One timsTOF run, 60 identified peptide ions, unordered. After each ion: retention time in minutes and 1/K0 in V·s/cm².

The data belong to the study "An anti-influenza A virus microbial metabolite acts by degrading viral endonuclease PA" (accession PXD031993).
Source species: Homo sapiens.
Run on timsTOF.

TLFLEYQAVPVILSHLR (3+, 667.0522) RT 84.8 min; 1/K0 = 0.961
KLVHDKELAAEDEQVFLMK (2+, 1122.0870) RT 38.0 min; 1/K0 = 1.274
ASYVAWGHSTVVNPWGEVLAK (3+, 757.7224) RT 67.7 min; 1/K0 = 0.935
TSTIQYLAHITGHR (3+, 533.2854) RT 39.6 min; 1/K0 = 0.811
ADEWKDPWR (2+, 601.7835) RT 33.5 min; 1/K0 = 0.892
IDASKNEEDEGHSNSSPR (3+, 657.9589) RT 6.9 min; 1/K0 = 0.914
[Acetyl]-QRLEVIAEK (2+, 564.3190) RT 50.1 min; 1/K0 = 0.897
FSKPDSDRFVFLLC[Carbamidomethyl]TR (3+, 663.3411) RT 57.2 min; 1/K0 = 0.886
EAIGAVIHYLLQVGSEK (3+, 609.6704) RT 84.6 min; 1/K0 = 0.878
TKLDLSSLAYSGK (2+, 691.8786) RT 41.4 min; 1/K0 = 1.012
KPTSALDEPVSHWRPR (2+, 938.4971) RT 23.7 min; 1/K0 = 1.117
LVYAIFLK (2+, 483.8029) RT 66.1 min; 1/K0 = 0.862
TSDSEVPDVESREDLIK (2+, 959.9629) RT 35.7 min; 1/K0 = 1.132
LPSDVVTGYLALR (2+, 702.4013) RT 67.9 min; 1/K0 = 0.993
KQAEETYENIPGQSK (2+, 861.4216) RT 14.6 min; 1/K0 = 1.081
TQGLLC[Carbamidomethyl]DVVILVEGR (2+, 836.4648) RT 86.6 min; 1/K0 = 1.077
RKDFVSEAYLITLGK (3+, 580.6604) RT 54.5 min; 1/K0 = 0.866
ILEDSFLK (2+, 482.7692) RT 62.3 min; 1/K0 = 0.852
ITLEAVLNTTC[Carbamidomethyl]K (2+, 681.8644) RT 56.8 min; 1/K0 = 0.980
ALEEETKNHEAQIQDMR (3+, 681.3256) RT 18.3 min; 1/K0 = 0.899
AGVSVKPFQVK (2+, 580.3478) RT 27.2 min; 1/K0 = 0.950
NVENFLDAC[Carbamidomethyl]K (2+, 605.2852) RT 40.6 min; 1/K0 = 0.910
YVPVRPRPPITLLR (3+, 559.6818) RT 42.8 min; 1/K0 = 0.860
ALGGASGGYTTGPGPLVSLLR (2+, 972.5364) RT 75.5 min; 1/K0 = 1.179
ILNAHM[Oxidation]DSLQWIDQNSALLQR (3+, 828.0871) RT 62.3 min; 1/K0 = 0.957
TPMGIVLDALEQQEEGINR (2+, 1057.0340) RT 83.0 min; 1/K0 = 1.278
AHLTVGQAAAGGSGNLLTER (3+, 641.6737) RT 34.6 min; 1/K0 = 0.867
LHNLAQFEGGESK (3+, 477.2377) RT 21.8 min; 1/K0 = 0.765
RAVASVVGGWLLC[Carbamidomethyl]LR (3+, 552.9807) RT 74.7 min; 1/K0 = 0.819
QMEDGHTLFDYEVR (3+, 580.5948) RT 45.1 min; 1/K0 = 0.855
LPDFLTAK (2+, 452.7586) RT 49.8 min; 1/K0 = 0.794
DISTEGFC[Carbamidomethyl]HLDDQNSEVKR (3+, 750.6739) RT 31.7 min; 1/K0 = 0.975
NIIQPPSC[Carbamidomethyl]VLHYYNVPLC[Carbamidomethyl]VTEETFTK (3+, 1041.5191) RT 78.7 min; 1/K0 = 1.089
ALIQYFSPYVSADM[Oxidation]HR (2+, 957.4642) RT 59.4 min; 1/K0 = 1.163
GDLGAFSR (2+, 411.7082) RT 23.1 min; 1/K0 = 0.774
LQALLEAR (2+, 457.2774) RT 32.4 min; 1/K0 = 0.828
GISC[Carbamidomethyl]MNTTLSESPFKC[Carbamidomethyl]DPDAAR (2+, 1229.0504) RT 45.6 min; 1/K0 = 1.284
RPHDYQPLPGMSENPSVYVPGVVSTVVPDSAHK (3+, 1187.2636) RT 62.9 min; 1/K0 = 1.159
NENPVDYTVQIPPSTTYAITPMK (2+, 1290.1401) RT 68.4 min; 1/K0 = 1.334
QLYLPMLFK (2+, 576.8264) RT 79.7 min; 1/K0 = 0.915
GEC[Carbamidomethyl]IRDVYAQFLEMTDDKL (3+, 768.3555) RT 81.6 min; 1/K0 = 0.901
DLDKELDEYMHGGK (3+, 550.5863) RT 46.6 min; 1/K0 = 0.819
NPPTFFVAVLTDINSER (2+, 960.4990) RT 87.4 min; 1/K0 = 1.165
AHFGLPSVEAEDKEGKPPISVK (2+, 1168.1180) RT 38.6 min; 1/K0 = 1.294
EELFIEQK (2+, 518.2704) RT 34.0 min; 1/K0 = 0.867
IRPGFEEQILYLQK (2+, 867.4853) RT 53.2 min; 1/K0 = 1.131
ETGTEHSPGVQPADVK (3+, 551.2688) RT 11.0 min; 1/K0 = 0.834
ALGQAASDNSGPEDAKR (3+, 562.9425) RT 16.7 min; 1/K0 = 0.785
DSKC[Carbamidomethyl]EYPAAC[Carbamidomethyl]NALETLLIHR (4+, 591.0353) RT 66.5 min; 1/K0 = 0.844
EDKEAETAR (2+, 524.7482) RT 2.8 min; 1/K0 = 0.855
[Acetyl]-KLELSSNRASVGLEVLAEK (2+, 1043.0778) RT 77.9 min; 1/K0 = 1.268
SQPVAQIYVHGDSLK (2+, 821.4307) RT 32.1 min; 1/K0 = 1.114
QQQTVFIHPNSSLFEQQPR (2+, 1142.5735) RT 49.0 min; 1/K0 = 1.257
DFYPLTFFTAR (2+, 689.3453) RT 85.2 min; 1/K0 = 0.970
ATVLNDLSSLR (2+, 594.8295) RT 52.4 min; 1/K0 = 0.903
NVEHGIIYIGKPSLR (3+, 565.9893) RT 36.3 min; 1/K0 = 0.880
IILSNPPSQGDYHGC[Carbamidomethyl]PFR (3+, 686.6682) RT 39.4 min; 1/K0 = 0.921
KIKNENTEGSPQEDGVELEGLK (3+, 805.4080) RT 26.5 min; 1/K0 = 0.952
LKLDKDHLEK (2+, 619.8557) RT 10.4 min; 1/K0 = 0.933
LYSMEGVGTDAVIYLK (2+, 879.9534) RT 68.1 min; 1/K0 = 1.144